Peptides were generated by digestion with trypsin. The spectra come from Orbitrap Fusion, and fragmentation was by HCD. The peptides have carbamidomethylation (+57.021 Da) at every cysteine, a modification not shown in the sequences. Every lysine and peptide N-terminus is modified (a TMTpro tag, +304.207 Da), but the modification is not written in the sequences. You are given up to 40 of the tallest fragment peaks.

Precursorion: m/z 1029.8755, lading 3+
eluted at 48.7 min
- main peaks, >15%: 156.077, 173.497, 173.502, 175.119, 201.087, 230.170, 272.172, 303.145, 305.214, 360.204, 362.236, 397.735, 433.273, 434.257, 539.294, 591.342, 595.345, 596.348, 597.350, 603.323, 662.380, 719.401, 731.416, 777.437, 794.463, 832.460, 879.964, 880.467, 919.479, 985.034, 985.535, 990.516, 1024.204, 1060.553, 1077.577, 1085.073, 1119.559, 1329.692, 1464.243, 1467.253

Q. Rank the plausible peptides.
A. {"GAGTAGAEAEPLPTQLNGAPGEPAPTRPR": "99%"}

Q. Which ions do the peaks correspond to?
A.
- 175.119: y1
- 272.172: y2
- 794.463: y7
- 397.735: y7(2+)
- 1077.577: y10
- 539.294: y10(2+)
- 603.323: y12(2+)
- 879.964: y17(2+)
- 985.034: y19(2+)
- 1085.073: y21(2+)
- 362.236: b1
- 433.273: b2
- 591.342: b4
- 662.380: b5
- 719.401: b6
- 919.479: b8
- 990.516: b9
- 1119.559: b10
- 1329.692: b12
- 777.437: y7-NH3
- 1060.553: y10-NH3
- 1024.204: p-NH3(3+)
- 201.087: internal-AE
- 305.214: whole tag
- 880.467: y17(2+) M+1
- 985.535: y19(2+) M+1

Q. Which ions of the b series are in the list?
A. b1, b2, b4, b5, b6, b8, b9, b10 and b12.

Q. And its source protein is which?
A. Alpha-2A adrenergic receptor (Adra2a, P22909), residues 273 to 301.